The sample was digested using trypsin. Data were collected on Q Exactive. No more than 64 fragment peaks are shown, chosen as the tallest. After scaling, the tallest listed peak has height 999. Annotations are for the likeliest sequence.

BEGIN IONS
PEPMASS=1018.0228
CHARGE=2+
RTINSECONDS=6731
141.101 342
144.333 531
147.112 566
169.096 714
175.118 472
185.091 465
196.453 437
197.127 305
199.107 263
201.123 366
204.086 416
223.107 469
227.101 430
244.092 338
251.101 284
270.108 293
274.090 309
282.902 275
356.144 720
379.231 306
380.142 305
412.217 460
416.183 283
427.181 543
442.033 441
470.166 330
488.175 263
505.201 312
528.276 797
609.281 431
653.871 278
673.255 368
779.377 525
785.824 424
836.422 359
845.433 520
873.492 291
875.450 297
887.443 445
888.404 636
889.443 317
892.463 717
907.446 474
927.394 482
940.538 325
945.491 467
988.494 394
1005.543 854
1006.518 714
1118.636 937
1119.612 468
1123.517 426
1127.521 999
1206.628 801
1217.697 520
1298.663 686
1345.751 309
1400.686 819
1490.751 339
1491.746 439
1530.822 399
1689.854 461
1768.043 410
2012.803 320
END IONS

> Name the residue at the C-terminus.
Residue: asparagine (N).

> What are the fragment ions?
{"y5": 528.276, "y7": 779.377, "y8": 892.463, "y9": 1005.543, "y10": 1118.636, "y11": 1217.697, "y12": 1345.751, "y14": 1530.822, "b3": 244.092, "b5": 505.201, "b5-NH3": 488.175, "b7-NH3": 673.255}

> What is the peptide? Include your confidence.
GADNFNAQVIILNHPGQIN
How sure: 0.99